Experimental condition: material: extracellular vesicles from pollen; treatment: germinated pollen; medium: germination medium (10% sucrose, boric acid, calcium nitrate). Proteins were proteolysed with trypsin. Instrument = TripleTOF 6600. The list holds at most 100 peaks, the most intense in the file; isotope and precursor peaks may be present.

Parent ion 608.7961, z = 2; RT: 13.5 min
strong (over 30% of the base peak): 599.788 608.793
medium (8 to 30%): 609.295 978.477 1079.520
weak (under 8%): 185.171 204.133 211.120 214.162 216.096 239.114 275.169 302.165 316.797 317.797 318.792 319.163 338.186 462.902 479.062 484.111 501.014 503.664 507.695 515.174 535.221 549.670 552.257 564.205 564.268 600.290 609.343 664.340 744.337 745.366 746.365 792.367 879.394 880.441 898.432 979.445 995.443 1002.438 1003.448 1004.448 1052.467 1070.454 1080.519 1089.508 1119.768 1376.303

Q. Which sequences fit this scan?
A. HTVSASVTDDGK
Conf.: high, 99%

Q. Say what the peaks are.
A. 204.133 is y2 | 211.120 is a2 | 239.114 is b2 | 319.163 is y3 | 338.186 is b3 | 599.788 is prec-H2O^2 | 600.290 is prec-H2O^2+i | 608.793 is prec^2 | 609.295 is prec^2+i | 664.340 is b7-H2O | 792.367 is y8 | 879.394 is y9 | 898.432 is b9 | 978.477 is y10 | 995.443 is b10-H2O | 1052.467 is b11-H2O | 1070.454 is b11 | 1079.520 is y11 | 1080.519 is y11+i

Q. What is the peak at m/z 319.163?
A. For m/z 319.163, the assignment is y3: the last 3 residues (DGK), charge 1+.

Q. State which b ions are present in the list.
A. b2, b3, b9 and b11.

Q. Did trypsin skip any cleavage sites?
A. There are none.